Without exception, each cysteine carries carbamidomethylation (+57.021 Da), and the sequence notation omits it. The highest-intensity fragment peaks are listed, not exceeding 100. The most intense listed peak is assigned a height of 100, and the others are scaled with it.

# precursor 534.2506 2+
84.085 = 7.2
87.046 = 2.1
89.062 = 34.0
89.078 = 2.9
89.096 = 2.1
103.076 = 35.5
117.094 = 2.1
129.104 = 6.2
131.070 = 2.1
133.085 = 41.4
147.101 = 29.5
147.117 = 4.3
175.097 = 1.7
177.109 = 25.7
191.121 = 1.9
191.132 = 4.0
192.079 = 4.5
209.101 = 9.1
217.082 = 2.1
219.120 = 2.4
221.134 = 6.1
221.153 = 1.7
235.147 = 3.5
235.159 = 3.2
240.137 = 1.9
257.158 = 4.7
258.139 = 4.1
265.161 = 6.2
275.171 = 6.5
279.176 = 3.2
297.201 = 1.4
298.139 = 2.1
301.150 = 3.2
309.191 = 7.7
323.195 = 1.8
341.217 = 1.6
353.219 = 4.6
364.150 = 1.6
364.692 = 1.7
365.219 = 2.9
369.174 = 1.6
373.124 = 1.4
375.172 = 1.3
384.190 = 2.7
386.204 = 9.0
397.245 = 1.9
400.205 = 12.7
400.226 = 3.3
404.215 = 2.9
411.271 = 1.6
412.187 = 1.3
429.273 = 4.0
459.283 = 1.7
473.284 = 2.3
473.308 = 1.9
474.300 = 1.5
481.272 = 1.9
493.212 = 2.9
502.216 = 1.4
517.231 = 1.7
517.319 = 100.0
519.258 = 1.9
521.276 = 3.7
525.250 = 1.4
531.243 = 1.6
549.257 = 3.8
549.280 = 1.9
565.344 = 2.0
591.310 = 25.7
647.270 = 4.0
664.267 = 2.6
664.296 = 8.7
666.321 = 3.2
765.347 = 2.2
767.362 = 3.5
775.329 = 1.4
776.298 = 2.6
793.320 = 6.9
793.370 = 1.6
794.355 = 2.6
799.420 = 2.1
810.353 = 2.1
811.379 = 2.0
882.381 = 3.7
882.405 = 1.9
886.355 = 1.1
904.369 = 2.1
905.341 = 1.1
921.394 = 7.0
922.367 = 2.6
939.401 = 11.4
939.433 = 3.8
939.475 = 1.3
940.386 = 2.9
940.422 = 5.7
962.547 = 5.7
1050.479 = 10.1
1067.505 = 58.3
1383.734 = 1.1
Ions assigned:
y1-H2O: 129.104
y2-H2O: 257.158
y2: 275.171
b3: 301.150
y6-H2O(2+): 375.172
y6(2+): 384.190
y3-H2O: 386.204
y3: 404.215
y4-NH3: 502.216
parent-H2O(2+): 525.250
b5: 549.257
b6-NH3: 647.270
b6: 664.296
y5: 666.321
y6: 767.362
b7-H2O: 775.329
b7-NH3: 776.298
y7: 882.381
b8-NH3: 904.369
b8: 921.394
y8-NH3: 922.367
y8: 939.401
parent: 1067.505
Rank 1: KGDTFDEQK
Certainty: probable
Modified residues: none
Chemical formula: C45H70N12O18
Monoisotopic mass: 1066.4931 Da
Precursor error: -6.0 ppm
Matched intensity: 23%
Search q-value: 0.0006
Order not fixed by the main ion series: none

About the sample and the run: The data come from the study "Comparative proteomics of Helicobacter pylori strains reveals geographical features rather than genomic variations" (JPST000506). Sample details: organism: Helicobacter pylori. Digested with trypsin.